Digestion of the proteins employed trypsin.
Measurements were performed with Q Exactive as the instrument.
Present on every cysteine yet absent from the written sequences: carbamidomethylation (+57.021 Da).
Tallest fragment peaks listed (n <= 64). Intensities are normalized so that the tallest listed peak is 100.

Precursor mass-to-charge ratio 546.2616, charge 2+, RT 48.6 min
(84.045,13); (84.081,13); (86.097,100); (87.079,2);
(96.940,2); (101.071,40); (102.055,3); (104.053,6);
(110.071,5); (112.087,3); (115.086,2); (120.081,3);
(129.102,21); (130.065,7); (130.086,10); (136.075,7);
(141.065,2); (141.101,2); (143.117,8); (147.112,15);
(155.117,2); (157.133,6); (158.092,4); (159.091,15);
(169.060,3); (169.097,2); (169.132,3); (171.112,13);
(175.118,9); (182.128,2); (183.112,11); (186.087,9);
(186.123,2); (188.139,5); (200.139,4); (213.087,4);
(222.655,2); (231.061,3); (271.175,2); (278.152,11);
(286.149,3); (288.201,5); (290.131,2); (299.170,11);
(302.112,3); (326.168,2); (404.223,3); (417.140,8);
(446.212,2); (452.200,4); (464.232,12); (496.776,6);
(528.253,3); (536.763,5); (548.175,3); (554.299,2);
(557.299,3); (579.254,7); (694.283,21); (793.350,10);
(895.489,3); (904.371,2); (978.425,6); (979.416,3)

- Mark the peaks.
  y1 147.112
y2 278.152
y3 464.232
y4 579.254
y4++ 290.131
y5 694.283
y6 793.350
y8 978.425
b2 171.112
b3 299.170
y1-H2O 129.102
y1-NH3 130.086
y7-NH3 904.371
y7-H2O++ 452.200
a2 143.117
a3 271.175
int GQ-CO 158.092
int GQ 186.087
int N(+0.98)D 231.061
int DW 302.112
int N(+0.98)DW 417.140
int N(+0.98)DWM 548.175
imm. Q-NH3 84.045
imm. K-NH3 84.081
imm. L/I 86.097
imm. Q 101.071
imm. M 104.053
imm. W 159.091

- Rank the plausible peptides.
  {"LGQVN(+0.98)DWMK": "confident"}

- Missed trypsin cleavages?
  No, none.

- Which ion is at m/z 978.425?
  Assignment for m/z 978.425: y8, i.e. the last 8 residues (GQVNDWMK), charge 1+.

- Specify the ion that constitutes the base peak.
  Peak at m/z 86.097, assigned imm. L/I: the immonium ion of leucine or isoleucine.